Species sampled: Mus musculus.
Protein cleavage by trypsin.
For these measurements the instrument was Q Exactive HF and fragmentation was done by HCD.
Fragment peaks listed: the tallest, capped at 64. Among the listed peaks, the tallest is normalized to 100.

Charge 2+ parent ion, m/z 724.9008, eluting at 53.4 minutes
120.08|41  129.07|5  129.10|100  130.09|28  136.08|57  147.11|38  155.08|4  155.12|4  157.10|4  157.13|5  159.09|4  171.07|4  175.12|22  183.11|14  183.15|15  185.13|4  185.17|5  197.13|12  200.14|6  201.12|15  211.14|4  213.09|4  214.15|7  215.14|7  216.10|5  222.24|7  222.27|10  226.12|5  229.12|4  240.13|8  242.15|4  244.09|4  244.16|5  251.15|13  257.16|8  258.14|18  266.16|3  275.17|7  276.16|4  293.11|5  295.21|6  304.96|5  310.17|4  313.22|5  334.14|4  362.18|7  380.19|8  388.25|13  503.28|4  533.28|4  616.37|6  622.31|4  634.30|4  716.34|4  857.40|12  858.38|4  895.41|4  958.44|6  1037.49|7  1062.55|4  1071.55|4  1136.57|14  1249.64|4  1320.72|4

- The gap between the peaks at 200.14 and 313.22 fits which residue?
  The interval measures 113.08 and matches leucine or isoleucine (L/I), residue mass 113.08.

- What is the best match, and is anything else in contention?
  KALVEYEIDLQK [0.99]

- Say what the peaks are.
  y1-H2O at 129.10, y1-NH3 at 130.09, immonium Y at 136.08, y1 at 147.11, b2-NH3 at 183.11, b2 at 200.14, y2-H2O at 257.16, y2-NH3 at 258.14, y2 at 275.17, b3-H2O at 295.21, b3 at 313.22, y3 at 388.25, y4 at 503.28, y5 at 616.37, y9 at 1136.57, y11 at 1320.72

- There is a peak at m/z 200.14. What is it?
  m/z: 200.14 | Ion: b2 | Description: the first 2 residues (KA), charge 1+

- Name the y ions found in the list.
  y1, y2, y3, y4, y5, y9 and y11.

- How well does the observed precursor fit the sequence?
  The error is -3.6 ppm, given a calculated m/z of 724.9034.

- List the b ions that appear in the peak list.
  b2 and b3.